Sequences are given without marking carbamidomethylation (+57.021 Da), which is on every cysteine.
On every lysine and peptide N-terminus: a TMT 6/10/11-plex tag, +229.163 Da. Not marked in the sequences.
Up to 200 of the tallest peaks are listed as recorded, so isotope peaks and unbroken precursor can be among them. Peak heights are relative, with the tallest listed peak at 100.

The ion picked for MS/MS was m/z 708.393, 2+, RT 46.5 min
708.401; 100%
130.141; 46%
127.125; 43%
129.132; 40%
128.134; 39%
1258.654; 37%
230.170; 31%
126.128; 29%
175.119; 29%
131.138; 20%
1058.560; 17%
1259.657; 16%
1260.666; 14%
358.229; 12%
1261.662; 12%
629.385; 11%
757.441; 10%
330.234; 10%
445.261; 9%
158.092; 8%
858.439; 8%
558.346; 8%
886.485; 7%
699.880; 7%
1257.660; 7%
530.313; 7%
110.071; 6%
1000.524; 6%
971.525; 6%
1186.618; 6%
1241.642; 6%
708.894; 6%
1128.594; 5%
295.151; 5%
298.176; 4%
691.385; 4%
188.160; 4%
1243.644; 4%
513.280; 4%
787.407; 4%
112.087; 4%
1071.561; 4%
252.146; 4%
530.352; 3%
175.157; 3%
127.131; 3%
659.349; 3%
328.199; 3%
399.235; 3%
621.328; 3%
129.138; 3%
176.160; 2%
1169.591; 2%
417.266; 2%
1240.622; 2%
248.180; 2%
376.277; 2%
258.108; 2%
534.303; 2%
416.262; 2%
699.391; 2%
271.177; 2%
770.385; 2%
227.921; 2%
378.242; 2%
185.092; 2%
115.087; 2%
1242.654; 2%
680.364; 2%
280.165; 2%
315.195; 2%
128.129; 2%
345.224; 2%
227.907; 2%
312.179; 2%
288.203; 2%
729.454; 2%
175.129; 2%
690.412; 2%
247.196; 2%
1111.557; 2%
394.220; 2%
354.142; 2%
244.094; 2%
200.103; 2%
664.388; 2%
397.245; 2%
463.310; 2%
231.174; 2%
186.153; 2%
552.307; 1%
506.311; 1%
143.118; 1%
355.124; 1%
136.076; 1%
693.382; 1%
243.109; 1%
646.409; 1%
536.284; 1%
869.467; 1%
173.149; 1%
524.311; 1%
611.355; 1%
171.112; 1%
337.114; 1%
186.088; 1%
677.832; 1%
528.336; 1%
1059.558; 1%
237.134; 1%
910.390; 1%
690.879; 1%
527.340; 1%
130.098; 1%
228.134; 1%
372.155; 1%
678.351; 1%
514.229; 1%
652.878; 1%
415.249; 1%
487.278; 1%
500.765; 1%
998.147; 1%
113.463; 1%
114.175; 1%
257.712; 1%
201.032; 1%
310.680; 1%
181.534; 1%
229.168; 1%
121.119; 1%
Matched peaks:
- 175.119: y1
- 288.203: y2
- 345.224: y3
- 416.262: y4
- 659.349: y6
- 787.407: y7
- 858.439: y8
- 971.525: y9
- 1058.560: y10
- 358.229: b1
- 445.261: b2
- 558.346: b3
- 629.385: b4
- 757.441: b5
- 886.485: b6
- 1000.524: b7
- 1071.561: b8
- 1128.594: b9
- 158.092: y1-NH3
- 271.177: y2-NH3
- 328.199: y3-NH3
- 399.235: y4-NH3
- 513.280: y5-NH3
- 770.385: y7-NH3
- 1111.557: b9-NH3
- 330.234: a1
- 417.266: a2
- 530.352: a3
- 699.391: precursor-H2O 2+
- 699.880: precursor-NH3 2+
- 143.118: int GL-CO
- 171.112: int GL
- 186.088: int NA
- 200.103: int AQ
- 243.109: int NAG
- 244.094: int EN
- 258.108: int QE
- 112.087: imm. R-NH3
- 230.170: intact tag
- 126.128: reporter
- 127.125: reporter
- 127.131: reporter
- 128.129: reporter
- 128.134: reporter
- 129.132: reporter
- 129.138: reporter
- 130.141: reporter
- 131.138: reporter
- 231.174: intact tag iso1
- 1059.558: y10 iso1
ID: QSLAQENAGLR 0.99
Formula: C56[13C]4H103N18[15N]O20 | Share of listed intensity explained: 58% | Protein match: Protein Hook homolog 2 (HOOK2, Q96ED9) | Protein's organism: Homo sapiens | Measured neutral mass: 1414.771 Da | Order taken from the database: none

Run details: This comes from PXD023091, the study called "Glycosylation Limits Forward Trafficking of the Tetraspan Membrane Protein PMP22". The sample derives from Homo sapiens. Recorded for this sample: strain: HEK293; material: cell lysate; treatment: anti-myc co-immunoprecipitation (PMP22 bait); extract: anti-myc immunoprecipitate; method: TMT 6-plex, MudPIT LC-MS/MS. The peptides result from digestion with trypsin. Fragmentation mode: HCD.